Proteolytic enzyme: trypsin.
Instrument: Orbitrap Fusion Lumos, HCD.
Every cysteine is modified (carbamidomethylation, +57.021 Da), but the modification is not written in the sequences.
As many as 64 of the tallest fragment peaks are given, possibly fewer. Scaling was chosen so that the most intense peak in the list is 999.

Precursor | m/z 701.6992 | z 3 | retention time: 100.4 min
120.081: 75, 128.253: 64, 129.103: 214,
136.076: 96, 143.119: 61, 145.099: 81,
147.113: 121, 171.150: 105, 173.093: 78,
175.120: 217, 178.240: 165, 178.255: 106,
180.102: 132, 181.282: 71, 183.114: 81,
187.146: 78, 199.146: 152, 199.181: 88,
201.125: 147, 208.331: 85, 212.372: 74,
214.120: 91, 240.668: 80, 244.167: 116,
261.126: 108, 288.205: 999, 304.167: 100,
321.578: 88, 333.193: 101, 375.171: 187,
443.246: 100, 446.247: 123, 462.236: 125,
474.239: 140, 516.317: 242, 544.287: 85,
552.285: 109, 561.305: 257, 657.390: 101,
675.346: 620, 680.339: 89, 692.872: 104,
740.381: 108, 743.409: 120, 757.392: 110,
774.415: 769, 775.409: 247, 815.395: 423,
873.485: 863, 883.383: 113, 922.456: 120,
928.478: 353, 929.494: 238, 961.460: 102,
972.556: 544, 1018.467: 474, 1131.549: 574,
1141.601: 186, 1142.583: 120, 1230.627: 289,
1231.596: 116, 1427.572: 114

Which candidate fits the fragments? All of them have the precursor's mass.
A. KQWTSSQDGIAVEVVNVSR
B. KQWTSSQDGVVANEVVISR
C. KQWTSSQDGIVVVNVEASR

Answer: C
b and y ions matched: 6 for A, 5 for B and 13 for C.

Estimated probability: 0.99
Explained peaks: y8 873.485; y7 774.415; y6 675.346; b10 1131.549; y9 972.556; b9 1018.467; b11 1230.627; y5 561.305; y1 175.120; WTS internal 375.171; VV internal 199.146; y4 462.236; y7-17 757.392; VV-28 internal 171.150; b8 961.460; y3 333.193; b3 443.246; VN internal 214.120; b4 544.287; b2-18^2 120.081